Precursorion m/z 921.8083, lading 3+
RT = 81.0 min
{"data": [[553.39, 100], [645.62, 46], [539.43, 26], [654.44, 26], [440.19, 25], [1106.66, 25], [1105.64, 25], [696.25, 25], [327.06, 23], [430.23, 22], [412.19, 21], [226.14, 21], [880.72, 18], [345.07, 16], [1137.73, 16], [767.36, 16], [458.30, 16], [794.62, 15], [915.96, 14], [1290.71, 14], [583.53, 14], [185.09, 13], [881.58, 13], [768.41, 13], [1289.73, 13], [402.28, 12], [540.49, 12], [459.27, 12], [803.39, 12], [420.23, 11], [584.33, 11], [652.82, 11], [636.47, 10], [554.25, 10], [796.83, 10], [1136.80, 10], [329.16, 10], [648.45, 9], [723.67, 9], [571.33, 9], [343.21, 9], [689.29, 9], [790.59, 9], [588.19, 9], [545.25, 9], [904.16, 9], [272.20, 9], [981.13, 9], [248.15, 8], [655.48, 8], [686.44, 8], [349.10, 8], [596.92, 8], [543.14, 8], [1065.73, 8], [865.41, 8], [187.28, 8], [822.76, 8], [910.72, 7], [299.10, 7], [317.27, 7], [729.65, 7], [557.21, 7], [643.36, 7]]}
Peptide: EGSAIINTTSVNADTPSPQLLAYATTK (99%)
Modified residues: none
Mass error: +2.0 ppm
Intensity explained: 51%
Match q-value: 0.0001
Assignments:
553.39	y10(2+) or b6-18
645.62	y12(2+)
654.44	y6
440.19	b5-18
1105.64	y10
696.25	y13(2+)
430.23	a5
880.72	y8
345.07	b4
767.36	y7
458.30	b5
915.96	parent-18(3+)
583.53	y5
881.58	y8 isotope
1289.73	y12
402.28	y4-18
420.23	y4
571.33	b6
248.15	y2
655.48	y6 isotope
349.10	y3
596.92	y11(2+)
187.28	b2
317.27	a4

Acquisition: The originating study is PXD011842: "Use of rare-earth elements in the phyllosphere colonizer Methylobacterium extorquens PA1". Source organism: Methylorubrum extorquens PA1. The sample: strain: PA1; material: bacterial cells; setting: in planta (Arabidopsis thaliana phyllosphere). Proteins were proteolysed with trypsin. The peptide ions were fragmented by HCD; the mass spectrometer was Orbitrap Fusion. Fragment masses are of low resolution, good to about 0.5 m/z.